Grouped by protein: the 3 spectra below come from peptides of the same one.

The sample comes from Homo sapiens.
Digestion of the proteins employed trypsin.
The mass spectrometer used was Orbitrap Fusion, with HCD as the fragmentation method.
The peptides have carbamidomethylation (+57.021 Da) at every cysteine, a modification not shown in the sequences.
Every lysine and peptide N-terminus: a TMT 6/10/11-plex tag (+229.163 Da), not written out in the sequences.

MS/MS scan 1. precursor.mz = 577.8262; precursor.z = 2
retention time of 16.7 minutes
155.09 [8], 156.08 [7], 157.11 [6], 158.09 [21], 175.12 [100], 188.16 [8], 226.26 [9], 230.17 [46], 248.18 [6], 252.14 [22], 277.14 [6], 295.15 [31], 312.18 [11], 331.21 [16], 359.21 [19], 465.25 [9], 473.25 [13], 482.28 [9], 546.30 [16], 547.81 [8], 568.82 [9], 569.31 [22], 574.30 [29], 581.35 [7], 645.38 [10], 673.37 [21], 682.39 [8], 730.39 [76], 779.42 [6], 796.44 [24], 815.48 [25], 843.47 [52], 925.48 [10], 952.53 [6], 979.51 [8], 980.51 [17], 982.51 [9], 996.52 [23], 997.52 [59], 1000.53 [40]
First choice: ENTVGLHR - confident
Labelled peaks: {"y1 +R": 175.12, "y2 +H": 312.18, "y4 +GL": 482.28, "y5 +V": 581.35, "y6 +T": 682.39, "y7 +N": 796.44, "b1 +E": 359.21, "b2 +N": 473.25, "b3 +T": 574.30, "b4 +V": 673.37, "b5 +G": 730.39, "b6 +L": 843.47, "y1-H2O": 157.11, "y1-NH3": 158.09, "y2-NH3": 295.15, "y4-NH3": 465.25, "y7-NH3": 779.42, "a1": 331.21, "a4": 645.38, "a6": 815.48, "precursor-H2O(2+)": 568.82, "precursor-NH3(2+)": 569.31, "whole tag": 230.17}

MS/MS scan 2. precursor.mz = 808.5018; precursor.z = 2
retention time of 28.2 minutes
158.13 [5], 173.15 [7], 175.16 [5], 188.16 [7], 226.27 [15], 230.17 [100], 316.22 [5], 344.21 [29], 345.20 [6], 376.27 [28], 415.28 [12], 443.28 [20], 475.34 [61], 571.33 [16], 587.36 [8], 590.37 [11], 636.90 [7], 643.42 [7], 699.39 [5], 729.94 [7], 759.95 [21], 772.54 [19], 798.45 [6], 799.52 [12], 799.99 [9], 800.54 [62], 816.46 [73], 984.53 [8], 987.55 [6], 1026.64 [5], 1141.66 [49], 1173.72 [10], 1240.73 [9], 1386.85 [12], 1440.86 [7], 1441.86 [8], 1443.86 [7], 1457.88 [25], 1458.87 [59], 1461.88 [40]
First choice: NVKPEDVK - confident
Labelled peaks: {"y1 +K": 376.27, "y2 +V": 475.34, "y3 +D": 590.37, "y5 +PE": 816.46, "y6 +K": 1173.72, "y6(2+)": 587.36, "y7(2+) +V": 636.90, "b1 +N": 344.21, "b2 +V": 443.28, "b3 +K": 800.54, "b5 +PE": 1026.64, "b6 +D": 1141.66, "b6(2+)": 571.33, "b7 +V": 1240.73, "y5-H2O": 798.45, "a1": 316.22, "a2": 415.28, "a3": 772.54, "precursor-NH3(2+)": 799.99, "int. KPED": 699.39, "whole tag": 230.17}

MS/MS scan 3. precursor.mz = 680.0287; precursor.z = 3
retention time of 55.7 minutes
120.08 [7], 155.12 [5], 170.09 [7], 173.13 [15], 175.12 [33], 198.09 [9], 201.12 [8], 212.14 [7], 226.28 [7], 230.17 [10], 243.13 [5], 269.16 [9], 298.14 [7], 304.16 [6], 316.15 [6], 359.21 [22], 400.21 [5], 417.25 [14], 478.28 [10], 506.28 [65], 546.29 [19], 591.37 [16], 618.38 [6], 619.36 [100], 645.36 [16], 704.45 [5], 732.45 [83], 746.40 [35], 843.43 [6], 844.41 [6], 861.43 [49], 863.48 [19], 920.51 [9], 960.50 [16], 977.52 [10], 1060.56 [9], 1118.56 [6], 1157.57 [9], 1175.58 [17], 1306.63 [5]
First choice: EFILMGGTVDTVELER - confident
Labelled peaks: {"y1 +R": 175.12, "y2 +E": 304.16, "y3 +L": 417.25, "y4 +E": 546.29, "y5 +V": 645.36, "y6 +T": 746.40, "y7 +D": 861.43, "y8 +V": 960.50, "y10 +GT": 1118.56, "y11 +G": 1175.58, "y12 +M": 1306.63, "b1 +E": 359.21, "b2 +F": 506.28, "b3 +I": 619.36, "b4 +L": 732.45, "b5 +M": 863.48, "b6 +G": 920.51, "b7 +G": 977.52, "y3-NH3": 400.21, "y11-H2O": 1157.57, "b8-H2O": 1060.56, "a2": 478.28, "a3": 591.37, "a4": 704.45, "int. TV-CO": 173.13, "int. TV": 201.12, "int. EL": 243.13, "int. TVD-H2O": 298.14, "int. TVD": 316.15, "imm F": 120.08, "whole tag": 230.17}

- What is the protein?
  Mitochondrial-processing peptidase subunit alpha (PMPCA, Q10713).

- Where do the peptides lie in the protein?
  ENTVGLHR (216-223), EFILMGGTVDTVELER (411-426), NVKPEDVK (471-478).

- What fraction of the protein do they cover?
  6% of the sequence (32 out of 525 residues).